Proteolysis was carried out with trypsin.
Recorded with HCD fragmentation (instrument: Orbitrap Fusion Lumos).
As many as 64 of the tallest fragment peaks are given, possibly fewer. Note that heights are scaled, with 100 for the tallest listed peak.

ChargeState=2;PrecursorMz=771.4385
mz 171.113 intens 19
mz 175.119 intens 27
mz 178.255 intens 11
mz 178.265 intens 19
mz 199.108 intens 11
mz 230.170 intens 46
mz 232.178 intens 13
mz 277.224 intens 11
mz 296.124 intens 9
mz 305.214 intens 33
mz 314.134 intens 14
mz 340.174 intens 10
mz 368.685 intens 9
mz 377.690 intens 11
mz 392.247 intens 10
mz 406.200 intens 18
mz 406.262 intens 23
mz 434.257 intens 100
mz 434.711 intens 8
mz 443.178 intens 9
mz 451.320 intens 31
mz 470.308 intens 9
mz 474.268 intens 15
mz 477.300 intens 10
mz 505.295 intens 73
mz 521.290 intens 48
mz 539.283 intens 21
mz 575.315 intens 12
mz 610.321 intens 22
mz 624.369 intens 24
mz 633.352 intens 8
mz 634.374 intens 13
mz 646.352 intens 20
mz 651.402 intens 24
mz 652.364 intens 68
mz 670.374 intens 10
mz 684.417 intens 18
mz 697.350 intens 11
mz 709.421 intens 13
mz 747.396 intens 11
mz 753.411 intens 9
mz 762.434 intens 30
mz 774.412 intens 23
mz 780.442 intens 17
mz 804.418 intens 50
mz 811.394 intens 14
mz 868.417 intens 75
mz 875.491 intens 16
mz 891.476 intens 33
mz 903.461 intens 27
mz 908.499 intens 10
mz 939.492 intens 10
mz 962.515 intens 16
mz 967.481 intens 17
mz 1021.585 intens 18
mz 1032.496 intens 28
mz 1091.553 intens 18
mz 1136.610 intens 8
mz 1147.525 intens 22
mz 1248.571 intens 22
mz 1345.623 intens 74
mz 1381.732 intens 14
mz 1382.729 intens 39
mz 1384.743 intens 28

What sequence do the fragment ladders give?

Precursor (2+) at m/z 771.4385: neutral mass 1540.862 Da.

The y-ion series, read from the C-terminus, with a start of 19.018 (water plus a proton):
y1 451.320: +432.302 = K(+304.21)
y3 651.402: +200.082 = a gap that fits A + E (order open)
y4 780.442: +129.040 = E
y5 908.499: +128.057 = Q
y6 1021.585: +113.086 = L/I
y7 1136.610: +115.025 = D
Between the last y ion and the whole peptide (MH+): 405.26 = T with the terminal +304.21

b series, reading in from the N-terminus, initial value a proton (1.007):
b1 406.262: +405.255 = T with the terminal +304.21
b2 521.290: +115.028 = D
b3 634.374: +113.084 = L/I
b4 762.434: +128.060 = Q
b5 891.476: +129.042 = E
b6 962.515: +71.039 = A
b7 1091.553: +129.038 = E
From the last b ion to the whole peptide (MH+, less water): 432.31 = K(+304.21)

For the matched peptide, (+304.21)-TDLQEAEK(+304.21), the calculated mass is 1540.859 Da. The masses do not tell L from I, so that choice is not read from the ladders.

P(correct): 0.99
Peak assignments: {"b2": 521.290, "b5": 891.476, "cleaved tag": 305.214, "y1": 451.320, "b4": 762.434, "y3": 651.402, "b1": 406.262, "b7": 1091.553, "y6": 1021.585, "y4": 780.442, "b6": 962.515, "b3": 634.374, "y5": 908.499, "y7": 1136.610}